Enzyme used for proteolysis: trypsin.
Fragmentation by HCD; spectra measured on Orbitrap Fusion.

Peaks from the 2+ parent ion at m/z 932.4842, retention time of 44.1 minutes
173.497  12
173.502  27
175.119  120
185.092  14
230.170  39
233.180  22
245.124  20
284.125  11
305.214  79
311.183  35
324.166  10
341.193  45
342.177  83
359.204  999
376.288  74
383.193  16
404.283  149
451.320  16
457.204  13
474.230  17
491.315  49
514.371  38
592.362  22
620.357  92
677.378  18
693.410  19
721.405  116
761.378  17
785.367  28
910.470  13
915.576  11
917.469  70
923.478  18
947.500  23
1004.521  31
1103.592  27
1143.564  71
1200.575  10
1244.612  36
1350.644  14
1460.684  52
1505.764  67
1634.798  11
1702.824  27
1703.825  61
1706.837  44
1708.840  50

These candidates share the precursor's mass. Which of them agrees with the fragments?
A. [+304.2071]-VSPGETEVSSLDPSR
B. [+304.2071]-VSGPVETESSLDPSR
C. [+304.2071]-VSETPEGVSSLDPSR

Candidate C, [+304.2071]-VSETPEGVSSLDPSR. How many b and y ions does each candidate match? 10 for A, 9 for B and 16 for C.

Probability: 99%
Peaks accounted for: 175.119 [y1] | 185.092 [PS internal] | 245.124 [y2-17] | 284.125 [PEG internal] | 305.214 [whole tag] | 341.193 [y3-18] | 342.177 [y3-17] | 359.204 [y3] | 376.288 [a1] | 383.193 [PEGV internal] | 404.283 [b1] | 457.204 [y4-17] | 474.230 [y4] | 491.315 [b2] | 592.362 [a3] | 620.357 [b3] | 693.410 [a4] | 721.405 [b4] | 761.378 [y7] | 917.469 [y9] | 923.478 [precursor-18^2] | 947.500 [b6] | 1004.521 [b7] | 1103.592 [b8] | 1143.564 [y11] | 1244.612 [y12] | 1460.684 [y14] | 1505.764 [b12]